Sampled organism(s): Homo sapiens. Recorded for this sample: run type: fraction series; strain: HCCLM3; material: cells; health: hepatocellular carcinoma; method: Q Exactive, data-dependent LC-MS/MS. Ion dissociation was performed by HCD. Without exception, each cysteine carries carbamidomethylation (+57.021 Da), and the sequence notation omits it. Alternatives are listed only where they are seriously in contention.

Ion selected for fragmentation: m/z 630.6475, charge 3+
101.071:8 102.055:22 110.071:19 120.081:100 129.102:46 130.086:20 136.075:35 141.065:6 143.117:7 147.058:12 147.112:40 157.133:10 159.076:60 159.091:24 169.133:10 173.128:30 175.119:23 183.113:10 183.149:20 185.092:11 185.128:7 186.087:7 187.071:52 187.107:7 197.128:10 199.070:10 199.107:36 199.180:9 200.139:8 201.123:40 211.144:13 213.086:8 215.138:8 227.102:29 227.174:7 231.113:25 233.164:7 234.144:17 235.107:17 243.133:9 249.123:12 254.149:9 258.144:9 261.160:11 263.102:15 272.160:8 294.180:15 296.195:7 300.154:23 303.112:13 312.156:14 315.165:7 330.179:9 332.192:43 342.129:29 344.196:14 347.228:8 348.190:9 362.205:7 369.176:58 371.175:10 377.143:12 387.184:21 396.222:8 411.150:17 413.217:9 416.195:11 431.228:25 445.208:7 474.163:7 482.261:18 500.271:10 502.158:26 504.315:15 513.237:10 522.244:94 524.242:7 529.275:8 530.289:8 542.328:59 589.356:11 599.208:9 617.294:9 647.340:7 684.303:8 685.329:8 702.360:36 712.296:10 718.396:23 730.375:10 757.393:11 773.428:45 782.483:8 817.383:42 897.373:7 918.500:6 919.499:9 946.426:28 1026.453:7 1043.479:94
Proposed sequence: DALSLFTVPEDCPIGQK
Assignment confidence: confident, 99%
Mods: only the fixed ones
Chemical formula: C83H132N20O28S
Explained intensity: 70%
Bond coverage: 12 of 16
Source protein: AMP deaminase 3 (AMPD3, Q01432)
Residues whose order the peaks leave open: D1-A2, T7-V8, P13-I14, G15-Q16
What each peak is:
y1 +K: 147.112
y3 +GQ: 332.192
y5 +PI: 542.328
y6 +C: 702.360
y7 +D: 817.383
y8 +E: 946.426
y9 +P: 1043.479
y9++: 522.244
b2 +DA: 187.071
b3 +L: 300.154
b4 +S: 387.184
b5 +L: 500.271
b6 +F: 647.340
y1-H2O: 129.102
y1-NH3: 130.086
y2-NH3: 258.144
y3-NH3: 315.165
y6-NH3: 685.329
y9-NH3: 1026.453
y9-H2O++: 513.237
b4-H2O: 369.176
b5-H2O: 482.261
b7-H2O: 730.375
a2: 159.076
a3: 272.160
internal-AL-CO: 157.133
internal-VP-CO: 169.133
internal-LS-CO: 173.128
internal-LS-H2O: 183.113
internal-PI-CO: 183.149
internal-AL: 185.128
internal-GQ: 186.087
internal-VP: 197.128
internal-PE-CO: 199.107
internal-LS: 201.123
internal-PI: 211.144
internal-PE: 227.102
internal-FT-H2O: 231.113
internal-LF-CO: 233.164
internal-FT: 249.123
internal-LF: 261.160
internal-SLF-H2O: 330.179
internal-PED: 342.129
internal-LFT-H2O: 344.196
internal-SLF: 348.190
internal-LFT: 362.205
internal-CPI: 371.175
internal-PIGQ: 396.222
internal-PEDC: 502.158
internal-PEDCP: 599.208
internal-PEDCPI: 712.296
imm Q: 101.071
imm E: 102.055
imm F: 120.081